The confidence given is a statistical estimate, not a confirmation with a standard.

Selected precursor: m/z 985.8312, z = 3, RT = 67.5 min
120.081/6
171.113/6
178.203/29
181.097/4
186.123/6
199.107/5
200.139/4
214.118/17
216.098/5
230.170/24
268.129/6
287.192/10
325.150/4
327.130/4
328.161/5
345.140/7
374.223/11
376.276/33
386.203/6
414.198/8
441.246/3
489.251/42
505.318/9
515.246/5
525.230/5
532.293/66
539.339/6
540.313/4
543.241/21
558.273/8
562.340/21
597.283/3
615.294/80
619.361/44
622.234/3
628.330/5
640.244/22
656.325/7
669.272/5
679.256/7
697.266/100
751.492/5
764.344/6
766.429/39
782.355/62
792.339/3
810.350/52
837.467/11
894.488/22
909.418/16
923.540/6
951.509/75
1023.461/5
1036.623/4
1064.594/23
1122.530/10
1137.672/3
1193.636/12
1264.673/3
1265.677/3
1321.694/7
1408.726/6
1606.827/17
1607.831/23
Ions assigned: y1+ +K(+229.16) (376.276); y2+ +E (505.318); y3+ +G (562.340); y4+ +G (619.361); y5+ +F (766.429); y6+ +A (837.467); y7+ +G (894.488); y8+ +G (951.509); y9+ +I (1064.594); y10+ +E (1193.636); y11+ +A (1264.673); y12+ +G (1321.694); y13+ +S (1408.726); y15+ +PT (1606.827); b1+ +(+229.16)-G (287.192); b2+ +S (374.223); b3+ +D (489.251); b4+ +C(+47.98) (640.244); b5+ +G (697.266); b6+ +I (810.350); b7+ +V (909.418); b8+ +N (1023.461); b9+ +V (1122.530); b4-H2O+ (622.234); b5-H2O+ (679.256); b6-H2O+ (792.339); a5+ (669.272); a6+ (782.355); int(GI) (171.113); int(PT-H2O) (181.097); int(VN-CO) (186.123); int(PT) (199.107); int(VN) (214.118); int(SGA) (216.098); int(NVN) (328.161); int(SGAE) (345.140); int(PTSGA) (414.198); int(NVNI) (441.246); int(PTSGAE) (543.241); F immonium (120.081); whole tag (230.170); y11+ 13C (1265.677); y15+ 13C (1607.831)
Suggested sequence: (+229.16)-GSDC(+47.98)GIVNVNIPTSGAEIGGAFGGEK(+229.16) (confidence 90%)
PTMs: a TMT 6/10/11-plex tag on the N-terminus, trioxidation on C4 and a TMT 6/10/11-plex tag on K26; Theoretical neutral mass: 2954.4697 Da; Precursor error: +0.7 ppm; Matched intensity: 75%; Bond coverage: 23 of 25; Protein: Alpha-aminoadipic semialdehyde dehydrogenase (Aldh7a1, Q9DBF1); Position in protein: 475-500; Species: Mus musculus; Neutral mass: 2954.472 Da; Order taken from the database: N10-I11, P12-T13

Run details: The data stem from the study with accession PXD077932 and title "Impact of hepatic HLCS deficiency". The biological source of the sample is Mus musculus. Sample details: run type: fraction series; material: liver; genotype: Hlcs floxed; time: 24 h fasted; tmt mix: eGFP-injected control and iCre-injected Hlcs liver knockout; fraction: 13. Enzyme: trypsin. Recorded with HCD fragmentation (instrument: Orbitrap Fusion Lumos).